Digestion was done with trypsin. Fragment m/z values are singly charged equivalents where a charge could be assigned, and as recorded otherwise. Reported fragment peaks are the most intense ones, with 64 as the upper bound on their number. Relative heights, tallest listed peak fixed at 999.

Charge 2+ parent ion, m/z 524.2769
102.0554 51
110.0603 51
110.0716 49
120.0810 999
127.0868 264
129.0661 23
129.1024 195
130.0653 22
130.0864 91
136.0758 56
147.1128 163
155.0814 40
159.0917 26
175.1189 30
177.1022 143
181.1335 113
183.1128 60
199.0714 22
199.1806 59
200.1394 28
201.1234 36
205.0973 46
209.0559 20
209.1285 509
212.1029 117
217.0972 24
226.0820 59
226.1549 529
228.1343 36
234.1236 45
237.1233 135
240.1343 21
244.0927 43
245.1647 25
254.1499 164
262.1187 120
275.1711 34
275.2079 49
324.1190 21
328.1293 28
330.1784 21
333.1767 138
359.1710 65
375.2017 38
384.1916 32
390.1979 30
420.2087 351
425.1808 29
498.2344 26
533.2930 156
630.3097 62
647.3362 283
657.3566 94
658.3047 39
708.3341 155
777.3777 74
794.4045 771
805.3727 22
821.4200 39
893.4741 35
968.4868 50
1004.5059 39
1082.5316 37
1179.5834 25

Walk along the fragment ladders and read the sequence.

A neutral mass of 1046.539 Da follows from the precursor at m/z 524.2769 with charge 2+.

y series, C-terminal end first, starting from the mass of water plus a proton (19.018):
y1 147.1128: +128.0950 = K
y(n) 333.1767: +186.0639 = maybe W, or A + D, or E + G; order not shown
y(n) 420.2087: +87.0320 = S
y(n) 533.2930: +113.0843 = L/I
y(n) 647.3362: +114.0432 = N
y(n) 794.4045: +147.0683 = F
y(n) 893.4741: +99.0696 = V
Subtract the last y ion from the whole peptide (MH+): 154.07 = maybe G + P; order not shown

b ladder from the N-terminus, baseline proton = 1.007:
b(n) 155.0814: +154.0741 = maybe G + P; order not shown
b(n) 254.1499: +99.0685 = V

The steps fix {154.0741}VFNLS{186.0639}K, where a mass stands for residues that they leave open. Mass does not tell L from I, so L stands for either.

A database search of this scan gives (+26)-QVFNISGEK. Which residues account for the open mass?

Gap 154.0741 -> (+26)-Q (154.074)
Gap 186.0639 -> GE (186.064)
The whole peptide comes to 1046.540 Da, against 1046.539 measured.

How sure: probable, 85%
Assigned peaks: imm(E) (102.06), imm(F) (120.08), a(1) (127.09), y(1)-18 (129.10), y(1)-17 (130.09), y(1) (147.11), b(1) (155.08), IS-18 internal (183.11), NI-28 internal (200.14), IS internal (201.12), a(2) (226.15), NI internal (228.13), FN-28 internal (234.12), b(2)-17 (237.12), b(2) (254.15), FN internal (262.12), y(3) (333.18), FNI internal (375.20), b(3)-17 (384.19), y(4) (420.21), b(4)-17 (498.23), y(5) (533.29), y(6)-17 (630.31), y(6) (647.34), y(7)-17 (777.38), y(7) (794.40), y(8) (893.47)